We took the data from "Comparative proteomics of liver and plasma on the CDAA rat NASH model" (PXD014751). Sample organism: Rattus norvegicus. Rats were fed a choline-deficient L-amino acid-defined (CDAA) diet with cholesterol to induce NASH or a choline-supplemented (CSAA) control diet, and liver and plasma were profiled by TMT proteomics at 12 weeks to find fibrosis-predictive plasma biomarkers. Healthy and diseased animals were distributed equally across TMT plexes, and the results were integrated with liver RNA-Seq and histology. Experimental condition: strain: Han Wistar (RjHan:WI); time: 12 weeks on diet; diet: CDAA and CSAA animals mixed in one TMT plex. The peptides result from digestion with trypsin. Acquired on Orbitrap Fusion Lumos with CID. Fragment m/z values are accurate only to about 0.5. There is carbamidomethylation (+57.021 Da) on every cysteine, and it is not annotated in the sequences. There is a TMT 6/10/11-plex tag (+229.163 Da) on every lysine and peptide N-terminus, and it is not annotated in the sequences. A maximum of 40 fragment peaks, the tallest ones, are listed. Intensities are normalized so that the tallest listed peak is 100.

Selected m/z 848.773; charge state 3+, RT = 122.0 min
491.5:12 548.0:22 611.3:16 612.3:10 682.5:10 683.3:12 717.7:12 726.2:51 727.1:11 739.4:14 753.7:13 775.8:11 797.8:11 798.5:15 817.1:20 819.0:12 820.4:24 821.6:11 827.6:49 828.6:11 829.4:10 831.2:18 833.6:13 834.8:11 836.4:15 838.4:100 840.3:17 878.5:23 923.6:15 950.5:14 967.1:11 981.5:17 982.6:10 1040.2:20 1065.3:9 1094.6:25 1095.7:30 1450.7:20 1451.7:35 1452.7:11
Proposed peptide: GGPAVQQNIPSNLLQDHENQR [0.90]
Modifications: only the fixed ones; Explained intensity: 28%; Bond coverage: 6 of 20; Order not fixed by the main ion series: G1-V5, Q7-N8, P10-Q15, H17-R21
Explained peaks: 683.3 -> y5, 798.5 -> y6, 1450.7 -> y12, 726.2 -> y12²⁺, 611.3 -> b5, 739.4 -> b6, 981.5 -> b8, 1094.6 -> b9, 548.0 -> b9²⁺, 753.7 -> b13²⁺ or y20³⁺, 982.6 -> b8 M+1